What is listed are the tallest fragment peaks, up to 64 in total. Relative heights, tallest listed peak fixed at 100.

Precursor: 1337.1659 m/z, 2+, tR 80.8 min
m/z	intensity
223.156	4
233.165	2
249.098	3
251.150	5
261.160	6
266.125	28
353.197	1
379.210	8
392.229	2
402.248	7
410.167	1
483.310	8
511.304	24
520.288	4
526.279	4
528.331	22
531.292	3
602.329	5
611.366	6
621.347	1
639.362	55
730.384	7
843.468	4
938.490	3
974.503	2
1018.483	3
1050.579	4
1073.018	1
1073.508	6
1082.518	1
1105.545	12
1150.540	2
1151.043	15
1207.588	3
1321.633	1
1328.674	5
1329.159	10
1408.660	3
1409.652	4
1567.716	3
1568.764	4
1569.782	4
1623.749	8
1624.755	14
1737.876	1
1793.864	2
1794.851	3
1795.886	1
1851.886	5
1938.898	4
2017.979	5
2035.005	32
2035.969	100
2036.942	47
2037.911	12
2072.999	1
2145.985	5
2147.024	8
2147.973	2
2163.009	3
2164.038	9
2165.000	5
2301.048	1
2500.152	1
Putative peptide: FLIHQPSGGIGGTSTDMMIQAEQVR (prob. 99%)
PTMs: none
Molecular formula: C114H185N33O37S2
Calculated mass: 2672.3051 Da
Explained intensity: 36%
Backbone bonds with an ion: 15 of 24
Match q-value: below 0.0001
Protein: ATP-dependent Clp protease proteolytic subunit (clpP, A1AXZ0)
Protein positions: 134-158
Taxon: Paracoccus denitrificans
Observed mass: 2672.317 Da
Residues whose order the peaks leave open: F1-L2, P6-G8, G9-I10, G11-T13, T15-D16, Q23-R25
Fragment assignments:
| m/z | ion |
|---|---|
| 402.248 | y3 |
| 531.292 | y4 |
| 602.329 | y5 |
| 730.384 | y6 |
| 843.468 | y7 |
| 974.503 | y8 |
| 1105.545 | y9 |
| 1321.633 | y11 |
| 1408.660 | y12 |
| 1623.749 | y15 |
| 1793.864 | y17 |
| 2163.009 | y21 |
| 1150.540 | y22^2 |
| 261.160 | b2 |
| 511.304 | b4 |
| 639.362 | b5 |
| 1050.579 | b10 |
| 1568.764 | b16 |
| 2145.985 | y21-NH3 |
| 1073.018 | y21-H2O^2 |
| 1073.508 | y21-NH3^2 |
| 621.347 | b5-H2O |
| 233.165 | a2 |
| 483.310 | a4 |
| 611.366 | a5 |
| 379.210 | internal-IHQ |
| 1409.652 | y12 iso1 |
| 1624.755 | y15 iso1 |

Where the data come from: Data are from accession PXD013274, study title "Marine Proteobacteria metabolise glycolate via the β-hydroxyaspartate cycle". Sample: Paracoccus denitrificans PD1222. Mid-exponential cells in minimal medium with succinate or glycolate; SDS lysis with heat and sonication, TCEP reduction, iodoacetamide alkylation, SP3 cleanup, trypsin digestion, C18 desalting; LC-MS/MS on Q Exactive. The sample: strain: PD1222; material: cells; time: mid-exponential phase; extract: SDS lysate, tryptic peptides (SP3). The digest was prepared with trypsin. The instrument in this experiment was Q Exactive.